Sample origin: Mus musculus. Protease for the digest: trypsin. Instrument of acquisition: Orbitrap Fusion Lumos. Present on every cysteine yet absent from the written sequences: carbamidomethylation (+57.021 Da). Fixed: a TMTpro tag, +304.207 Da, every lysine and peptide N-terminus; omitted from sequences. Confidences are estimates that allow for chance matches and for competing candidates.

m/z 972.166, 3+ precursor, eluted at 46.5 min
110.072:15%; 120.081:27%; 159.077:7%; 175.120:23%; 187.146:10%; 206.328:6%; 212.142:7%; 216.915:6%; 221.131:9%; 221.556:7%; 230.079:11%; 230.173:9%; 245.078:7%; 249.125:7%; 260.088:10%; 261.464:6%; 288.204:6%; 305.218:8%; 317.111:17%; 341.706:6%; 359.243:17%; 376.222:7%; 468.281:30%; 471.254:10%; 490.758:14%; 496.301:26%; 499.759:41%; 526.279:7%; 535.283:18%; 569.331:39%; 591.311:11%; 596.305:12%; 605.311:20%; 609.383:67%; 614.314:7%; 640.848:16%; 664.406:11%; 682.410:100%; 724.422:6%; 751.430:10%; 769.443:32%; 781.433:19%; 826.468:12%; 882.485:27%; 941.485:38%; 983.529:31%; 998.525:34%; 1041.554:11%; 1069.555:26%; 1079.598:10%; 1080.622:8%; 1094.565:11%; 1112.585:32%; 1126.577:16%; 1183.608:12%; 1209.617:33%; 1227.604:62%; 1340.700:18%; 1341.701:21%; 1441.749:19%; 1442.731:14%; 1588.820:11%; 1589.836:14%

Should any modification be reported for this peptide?
No, none.

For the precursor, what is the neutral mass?
In daltons, 2913.476, from (m/z − 1.00728) × 3.

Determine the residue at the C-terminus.
The residue is arginine (R).

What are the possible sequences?
YTLSGDGAGTVFTIDETTGDIHAIR
Reliability: 99%

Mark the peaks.
ion	m/z
y1	175.120
y2	288.204
y3	359.243
y4	496.301
y5	609.383
y6	724.422
y7	781.433
y8	882.485
y9	983.529
y10	1112.585
y11 2+	614.314
y12	1340.700
y13	1441.749
y14	1588.820
b1	468.281
b2	569.331
b3	682.410
b4	769.443
b5	826.468
b6	941.485
b7	998.525
b8	1069.555
b9	1126.577
b10	1227.604
y10-H2O	1094.565
y11-H2O 2+	605.311
b3-H2O	664.406
b4-H2O	751.430
b10-H2O	1209.617
a8	1041.554
int GT	159.077
int FT-CO	221.131
int GDG	230.079
int DE	245.078
int FT	249.125
int SGD	260.088
int SGDG	317.111
immonium H	110.072
immonium F	120.081
tag ion	305.218
y12 iso1	1341.701
y14 iso1	1589.836

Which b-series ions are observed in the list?
b1, b2, b3, b4, b5, b6, b7, b8, b9 and b10.

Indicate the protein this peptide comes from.
Cadherin-12 (Cdh12, Q5RJH3), residues 91 to 115.